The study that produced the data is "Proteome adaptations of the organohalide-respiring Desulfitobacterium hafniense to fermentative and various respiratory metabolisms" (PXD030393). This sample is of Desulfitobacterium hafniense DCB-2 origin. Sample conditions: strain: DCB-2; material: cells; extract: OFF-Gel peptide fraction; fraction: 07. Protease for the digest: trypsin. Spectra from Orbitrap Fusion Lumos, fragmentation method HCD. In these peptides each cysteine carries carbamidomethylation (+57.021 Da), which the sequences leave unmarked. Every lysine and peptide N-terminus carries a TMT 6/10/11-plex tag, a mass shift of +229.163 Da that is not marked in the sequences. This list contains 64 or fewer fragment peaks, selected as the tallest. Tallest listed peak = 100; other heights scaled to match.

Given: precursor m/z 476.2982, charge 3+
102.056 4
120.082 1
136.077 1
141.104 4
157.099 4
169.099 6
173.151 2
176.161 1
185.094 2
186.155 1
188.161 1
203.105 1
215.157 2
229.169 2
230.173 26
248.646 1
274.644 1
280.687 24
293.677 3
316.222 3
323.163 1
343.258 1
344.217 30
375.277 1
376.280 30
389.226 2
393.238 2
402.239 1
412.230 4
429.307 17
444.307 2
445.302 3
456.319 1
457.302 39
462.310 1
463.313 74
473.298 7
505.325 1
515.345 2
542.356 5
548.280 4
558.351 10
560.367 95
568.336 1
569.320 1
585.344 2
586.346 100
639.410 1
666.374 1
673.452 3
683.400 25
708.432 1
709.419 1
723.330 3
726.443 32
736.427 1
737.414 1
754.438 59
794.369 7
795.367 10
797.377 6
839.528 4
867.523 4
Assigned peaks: 376.280 is y1 | 463.313 is y2 | 560.367 is y3 | 280.687 is y3^2 | 673.452 is y4 | 344.217 is b1 | 457.302 is b2 | 586.346 is b3 | 683.400 is b4 | 754.438 is b5 | 867.523 is b6 | 445.302 is y2-H2O | 542.356 is y3-H2O | 568.336 is b3-H2O | 569.320 is b3-NH3 | 666.374 is b4-NH3 | 736.427 is b5-H2O | 737.414 is b5-NH3 | 316.222 is a1 | 429.307 is a2 | 558.351 is a3 | 726.443 is a5 | 839.528 is a6 | 141.104 is int PA-CO | 157.099 is int PS-CO | 169.099 is int PA | 185.094 is int PS | 102.056 is Imm-E | 230.173 is intact tag
Interpretation: NIEPALPSK (prob. 0.99)
Modified residues: only the fixed ones
Calculated mass: 1425.8597 Da
Mass error: +9.1 ppm
Share of listed intensity explained: 89%
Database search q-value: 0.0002
Protein's organism: Desulfitobacterium hafniense